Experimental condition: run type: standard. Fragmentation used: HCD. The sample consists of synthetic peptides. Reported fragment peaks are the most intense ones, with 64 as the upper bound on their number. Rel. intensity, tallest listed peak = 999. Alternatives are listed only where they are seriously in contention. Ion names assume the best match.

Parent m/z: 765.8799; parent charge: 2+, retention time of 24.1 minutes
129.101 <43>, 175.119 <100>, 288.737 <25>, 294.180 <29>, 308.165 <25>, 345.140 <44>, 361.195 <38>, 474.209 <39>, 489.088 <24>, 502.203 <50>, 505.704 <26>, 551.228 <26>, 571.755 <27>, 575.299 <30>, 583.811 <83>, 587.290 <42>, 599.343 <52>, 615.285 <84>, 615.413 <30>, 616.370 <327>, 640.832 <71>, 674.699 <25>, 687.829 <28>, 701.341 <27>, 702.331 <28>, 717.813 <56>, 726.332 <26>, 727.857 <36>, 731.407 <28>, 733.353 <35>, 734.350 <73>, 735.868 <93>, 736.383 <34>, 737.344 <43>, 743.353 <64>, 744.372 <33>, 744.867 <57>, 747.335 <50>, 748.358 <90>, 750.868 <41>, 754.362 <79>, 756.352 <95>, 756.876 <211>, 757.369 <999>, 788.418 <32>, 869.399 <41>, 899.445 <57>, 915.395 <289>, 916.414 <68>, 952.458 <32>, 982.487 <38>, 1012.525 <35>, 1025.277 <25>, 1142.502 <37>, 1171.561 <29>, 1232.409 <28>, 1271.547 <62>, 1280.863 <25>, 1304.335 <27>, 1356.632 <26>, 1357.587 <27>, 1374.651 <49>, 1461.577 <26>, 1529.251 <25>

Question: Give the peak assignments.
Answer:
  175.119 y1
  361.195 y2
  616.370 y4
  731.407 y5
  788.418 y6
  583.811 y9^2
  640.832 y10^2
  502.203 b4
  615.285 b5
  743.353 b6
  915.395 b8
  1356.632 b11
  599.343 y4-NH3
  899.445 y7-NH3
  1012.525 y8-NH3
  575.299 y9-NH3^2
  726.332 b6-NH3
  474.209 a4
  587.290 a5
  756.876 precursor-H2O^2
  757.369 precursor-NH3^2

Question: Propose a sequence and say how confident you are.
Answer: SYNHLQGDVRWR (prob. 0.99)

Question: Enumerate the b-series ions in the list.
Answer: b4, b5, b6, b8 and b11.

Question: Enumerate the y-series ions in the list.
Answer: y1, y2, y4, y5, y6, y9 and y10.

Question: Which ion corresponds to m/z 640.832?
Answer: For m/z 640.832, the assignment is y10^2: the last 10 residues (NHLQGDVRWR), charge 2+.